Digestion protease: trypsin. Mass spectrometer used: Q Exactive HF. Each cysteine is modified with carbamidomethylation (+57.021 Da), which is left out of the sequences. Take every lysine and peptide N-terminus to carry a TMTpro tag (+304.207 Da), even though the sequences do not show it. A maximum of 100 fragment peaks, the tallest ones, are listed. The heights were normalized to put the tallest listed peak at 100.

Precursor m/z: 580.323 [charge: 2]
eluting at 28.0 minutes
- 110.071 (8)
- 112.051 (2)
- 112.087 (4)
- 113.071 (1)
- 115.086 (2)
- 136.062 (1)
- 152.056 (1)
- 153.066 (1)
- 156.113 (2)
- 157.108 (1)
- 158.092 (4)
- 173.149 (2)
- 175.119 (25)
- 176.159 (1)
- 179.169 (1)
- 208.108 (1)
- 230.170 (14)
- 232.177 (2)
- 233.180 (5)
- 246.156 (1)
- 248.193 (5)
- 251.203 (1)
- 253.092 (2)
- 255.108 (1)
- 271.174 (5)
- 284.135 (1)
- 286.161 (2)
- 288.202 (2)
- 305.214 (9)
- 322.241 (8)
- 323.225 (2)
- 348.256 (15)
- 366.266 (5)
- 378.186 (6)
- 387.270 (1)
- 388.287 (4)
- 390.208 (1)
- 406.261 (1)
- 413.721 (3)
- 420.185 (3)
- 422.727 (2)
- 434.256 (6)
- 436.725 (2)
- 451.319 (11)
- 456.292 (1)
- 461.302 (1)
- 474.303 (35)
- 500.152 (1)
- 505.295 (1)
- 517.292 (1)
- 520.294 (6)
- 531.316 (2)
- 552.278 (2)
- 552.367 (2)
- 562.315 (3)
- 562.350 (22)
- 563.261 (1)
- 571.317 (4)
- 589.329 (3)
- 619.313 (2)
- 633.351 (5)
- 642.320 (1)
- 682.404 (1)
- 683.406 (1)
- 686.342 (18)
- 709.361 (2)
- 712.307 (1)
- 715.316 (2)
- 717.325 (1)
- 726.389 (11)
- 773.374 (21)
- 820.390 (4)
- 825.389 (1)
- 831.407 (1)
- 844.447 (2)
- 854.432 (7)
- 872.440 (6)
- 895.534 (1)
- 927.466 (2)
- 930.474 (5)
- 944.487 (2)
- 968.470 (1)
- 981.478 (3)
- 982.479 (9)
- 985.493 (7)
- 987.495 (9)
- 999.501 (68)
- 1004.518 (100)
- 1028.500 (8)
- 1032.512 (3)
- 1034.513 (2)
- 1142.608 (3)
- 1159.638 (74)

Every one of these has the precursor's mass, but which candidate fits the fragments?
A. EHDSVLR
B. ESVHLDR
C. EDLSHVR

Best fit: A

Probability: 0.99
Annotated peaks:
  175.12 y1
  288.20 y2
  387.27 y3
  474.30 y4
  589.33 y5
  726.39 y6
  434.26 b1
  571.32 b2
  686.34 b3
  773.37 b4
  872.44 b5
  436.73 b5(2+)
  157.11 y1-18
  158.09 y1-17
  271.17 y2-17
  456.29 y4-18
  286.16 y5-18(2+)
  709.36 y6-17
  378.19 b4-18(2+)
  854.43 b5-18
  406.26 a1
  844.45 a5
  1159.64 precursor
  110.07 imm H
  112.09 imm R-17
  305.21 cleaved tag